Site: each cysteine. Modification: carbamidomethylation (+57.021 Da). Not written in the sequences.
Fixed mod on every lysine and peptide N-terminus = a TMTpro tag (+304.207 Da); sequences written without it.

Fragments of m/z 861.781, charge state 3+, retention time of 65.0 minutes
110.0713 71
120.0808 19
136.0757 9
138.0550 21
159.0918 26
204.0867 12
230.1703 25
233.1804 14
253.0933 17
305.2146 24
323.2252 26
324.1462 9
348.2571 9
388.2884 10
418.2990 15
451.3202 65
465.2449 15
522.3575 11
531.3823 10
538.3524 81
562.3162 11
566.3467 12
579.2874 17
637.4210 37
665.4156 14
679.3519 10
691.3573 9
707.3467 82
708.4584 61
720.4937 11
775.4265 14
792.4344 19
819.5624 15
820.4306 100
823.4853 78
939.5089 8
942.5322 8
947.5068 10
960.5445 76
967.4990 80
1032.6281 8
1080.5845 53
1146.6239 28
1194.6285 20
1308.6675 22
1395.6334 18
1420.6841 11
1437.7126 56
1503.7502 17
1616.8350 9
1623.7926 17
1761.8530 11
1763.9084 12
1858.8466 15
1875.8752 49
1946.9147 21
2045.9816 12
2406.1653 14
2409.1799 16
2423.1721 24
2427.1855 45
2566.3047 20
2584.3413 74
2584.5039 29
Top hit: CNQIFINNEWHDAVSK (near certain)
Modifications: only the fixed ones; Explained intensity: 71%; Bond coverage: 15 of 15; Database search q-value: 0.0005; Taxon: Rattus norvegicus; Order taken from the database: none
Fragment ions:
110.0713 71 H immonium
120.0808 19 F immonium
136.0757 9 none
138.0550 21 none
159.0918 26 W immonium
204.0867 12 none
230.1703 25 none
233.1804 14 none
253.0933 17 int(HD)
305.2146 24 tag ion
323.2252 26 none
324.1462 9 int(WH)
348.2571 9 none
388.2884 10 none
418.2990 15 none
451.3202 65 y1+
465.2449 15 b1+
522.3575 11 none
531.3823 10 none
538.3524 81 y2+
562.3162 11 none
566.3467 12 none
579.2874 17 b2+
637.4210 37 y3+
665.4156 14 none
679.3519 10 a3+
691.3573 9 none
707.3467 82 b3+
708.4584 61 y4+
720.4937 11 none
775.4265 14 none
792.4344 19 a4+
819.5624 15 none
820.4306 100 b4+
823.4853 78 y5+
939.5089 8 a5+
942.5322 8 y6-H2O+
947.5068 10 none
960.5445 76 y6+
967.4990 80 b5+
1032.6281 8 none
1080.5845 53 b6+
1146.6239 28 y7+
1194.6285 20 b7+
1308.6675 22 b8+
1395.6334 18 none
1420.6841 11 b9-NH3+
1437.7126 56 b9+
1503.7502 17 y10+
1616.8350 9 y11+
1623.7926 17 b10+
1761.8530 11 none
1763.9084 12 y12+
1858.8466 15 b12-NH3+
1875.8752 49 b12+
1946.9147 21 b13+
2045.9816 12 b14+
2406.1653 14 none
2409.1799 16 none
2423.1721 24 none
2427.1855 45 none
2566.3047 20 none
2584.3413 74 none
2584.5039 29 none

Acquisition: Sample: Rattus norvegicus. Recorded for this sample: material: hippocampus; time: aged (70 weeks old at start); tmt mix: ethanol gavage and water gavage rats; fraction: 3. Proteins were subjected to digestion with trypsin. The experiment used Q Exactive HF as its mass spectrometer.